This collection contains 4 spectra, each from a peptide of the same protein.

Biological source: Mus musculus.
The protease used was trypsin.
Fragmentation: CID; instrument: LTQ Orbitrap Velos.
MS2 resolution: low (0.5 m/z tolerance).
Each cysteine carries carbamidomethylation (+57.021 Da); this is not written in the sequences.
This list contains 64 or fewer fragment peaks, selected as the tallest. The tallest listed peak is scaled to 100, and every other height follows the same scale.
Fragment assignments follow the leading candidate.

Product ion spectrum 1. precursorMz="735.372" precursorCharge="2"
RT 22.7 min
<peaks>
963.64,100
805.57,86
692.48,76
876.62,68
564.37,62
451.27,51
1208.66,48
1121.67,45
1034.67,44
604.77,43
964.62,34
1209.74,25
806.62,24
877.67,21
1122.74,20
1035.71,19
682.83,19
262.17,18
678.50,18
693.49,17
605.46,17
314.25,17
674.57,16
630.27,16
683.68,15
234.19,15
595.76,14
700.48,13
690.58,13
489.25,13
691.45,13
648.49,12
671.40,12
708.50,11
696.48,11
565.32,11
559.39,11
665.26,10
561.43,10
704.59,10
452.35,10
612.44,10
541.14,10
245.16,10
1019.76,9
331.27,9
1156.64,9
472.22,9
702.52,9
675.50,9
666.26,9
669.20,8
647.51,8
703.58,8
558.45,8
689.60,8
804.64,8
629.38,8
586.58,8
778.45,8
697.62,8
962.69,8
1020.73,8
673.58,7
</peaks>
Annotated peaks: 314.25 -> y(2) +ER(+10.01) | 451.27 -> y(3) +H | 564.37 -> y(4) +I | 692.48 -> y(5) +Q | 805.57 -> y(6) +L | 876.62 -> y(7) +A | 963.64 -> y(8) +S | 1034.67 -> y(9) +A | 1121.67 -> y(10) +S | 561.43 -> y(10)++ | 1208.66 -> y(11) +S | 604.77 -> y(11)++ | 678.50 -> y(12)++ +F | 262.17 -> b(2) +NF | 665.26 -> b(7) | 778.45 -> b(8) +L | 1156.64 -> b(11) +QIH | 245.16 -> b(2)-NH3 | 331.27 -> b(3)-H2O | 489.25 -> b(5)-H2O | 234.19 -> a(2) | 452.35 -> y(3) isotope | 565.32 -> y(4) isotope | 693.49 -> y(5) isotope | 806.62 -> y(6) isotope | 877.67 -> y(7) isotope | 964.62 -> y(8) isotope | 1035.71 -> y(9) isotope | 1122.74 -> y(10) isotope | 1209.74 -> y(11) isotope
Likeliest peptide: NFSSASALQIHER(+10.01)
Est. probability: 0.99
Next best: none

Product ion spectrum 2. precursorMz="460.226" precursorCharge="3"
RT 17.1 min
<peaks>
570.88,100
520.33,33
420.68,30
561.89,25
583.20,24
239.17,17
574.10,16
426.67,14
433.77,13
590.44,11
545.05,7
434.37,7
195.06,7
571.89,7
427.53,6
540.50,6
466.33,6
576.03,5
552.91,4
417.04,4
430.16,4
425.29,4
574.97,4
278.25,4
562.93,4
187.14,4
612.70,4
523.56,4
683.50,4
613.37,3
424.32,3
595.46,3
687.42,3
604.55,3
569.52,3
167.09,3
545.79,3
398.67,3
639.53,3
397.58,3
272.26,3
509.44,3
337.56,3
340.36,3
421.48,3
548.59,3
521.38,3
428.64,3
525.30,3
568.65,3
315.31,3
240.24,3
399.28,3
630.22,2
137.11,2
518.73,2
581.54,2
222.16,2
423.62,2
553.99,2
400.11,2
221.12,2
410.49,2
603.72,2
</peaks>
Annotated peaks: 590.44 -> y(4) | 687.42 -> y(5) +P | 520.33 -> y(8)++ +GER(+10.01) | 570.88 -> y(9)++ +T | 426.67 -> y(10)+++ +H | 239.17 -> b(2) +TH | 561.89 -> y(9)-H2O++ | 420.68 -> y(10)-H2O+++
Likeliest peptide: THTGER(+10.01)PFQCK(+8.01)
Est. probability: 0.99
Next best: none

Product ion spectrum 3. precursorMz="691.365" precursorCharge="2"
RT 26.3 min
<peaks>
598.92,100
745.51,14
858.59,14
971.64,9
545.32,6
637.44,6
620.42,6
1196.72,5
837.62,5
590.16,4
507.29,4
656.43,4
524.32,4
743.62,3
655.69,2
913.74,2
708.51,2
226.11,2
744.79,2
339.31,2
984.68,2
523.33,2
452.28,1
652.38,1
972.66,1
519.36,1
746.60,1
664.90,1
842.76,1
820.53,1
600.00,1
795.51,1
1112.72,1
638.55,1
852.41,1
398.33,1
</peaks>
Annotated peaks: 398.33 -> y(3) +QDK(+8.01) | 545.32 -> y(4) +F | 745.51 -> y(6) +AE | 858.59 -> y(7) +L | 971.64 -> y(8) +L | 1196.72 -> y(10) +PQ | 598.92 -> y(10)++ | 524.32 -> b(5) | 637.44 -> b(6) +L | 708.51 -> b(7) +A | 837.62 -> b(8) +E | 1112.72 -> b(10) +FQ | 656.43 -> y(5)-H2O | 590.16 -> y(10)-H2O++ | 507.29 -> b(5)-NH3 | 620.42 -> b(6)-NH3 | 638.55 -> b(6) isotope | 746.60 -> y(6) isotope | 972.66 -> y(8) isotope
Likeliest peptide: ANPQLLAEFQDK(+8.01)
Est. probability: 0.99
Next best: none

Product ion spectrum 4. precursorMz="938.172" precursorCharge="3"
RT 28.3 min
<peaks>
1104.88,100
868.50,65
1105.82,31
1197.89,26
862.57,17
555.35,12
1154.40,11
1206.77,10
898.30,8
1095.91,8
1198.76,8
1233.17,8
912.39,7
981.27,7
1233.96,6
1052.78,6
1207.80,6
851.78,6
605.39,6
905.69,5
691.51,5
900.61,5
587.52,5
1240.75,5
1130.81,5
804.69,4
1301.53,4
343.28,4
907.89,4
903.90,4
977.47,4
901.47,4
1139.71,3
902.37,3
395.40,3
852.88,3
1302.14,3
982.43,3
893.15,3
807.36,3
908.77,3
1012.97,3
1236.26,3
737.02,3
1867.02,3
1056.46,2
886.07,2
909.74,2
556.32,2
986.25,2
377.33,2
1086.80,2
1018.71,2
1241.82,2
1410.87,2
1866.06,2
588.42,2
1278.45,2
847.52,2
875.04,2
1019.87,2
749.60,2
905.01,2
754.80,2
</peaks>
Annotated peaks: 343.28 -> y(3) +GTR(+10.01) | 555.35 -> y(5) +PD | 691.51 -> y(6) +K(+8.01) | 804.69 -> y(7) +L | 905.69 -> y(8) +T | 1139.71 -> y(10) +SF | 1240.75 -> y(11) +T | 1410.87 -> y(13) +GL | 749.60 -> y(14)++ +S | 898.30 -> y(17)++ +PLS | 1104.88 -> y(22)++ | 1154.40 -> y(23)++ +V | 1197.89 -> y(24)++ +S | 1233.17 -> y(25)++ +A | 868.50 -> y(26)+++ +H | 605.39 -> b(6) | 395.40 -> b(8)++ +PS | 1018.71 -> b(11) +AAS | 1095.91 -> y(22)-H2O++ | 862.57 -> y(26)-H2O+++ or y(26)-NH3+++ | 556.32 -> y(5) isotope | 1241.82 -> y(11) isotope
Likeliest peptide: LPHASVPSAASPLSSGLTSFTLK(+8.01)PDGTR(+10.01)
Est. probability: 0.99
Next best: none

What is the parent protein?
Sal-like protein 4 (Sall4, Q8BX22).

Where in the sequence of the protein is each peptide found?
LPHASVPSAASPLSSGLTSFTLKPDGTR (295-322), ANPQLLAEFQDK (442-453), THTGERPFQCK (594-604), NFSSASALQIHER (888-900).

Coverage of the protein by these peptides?
The peptides include 64 of the 1067 residues of the protein (6%).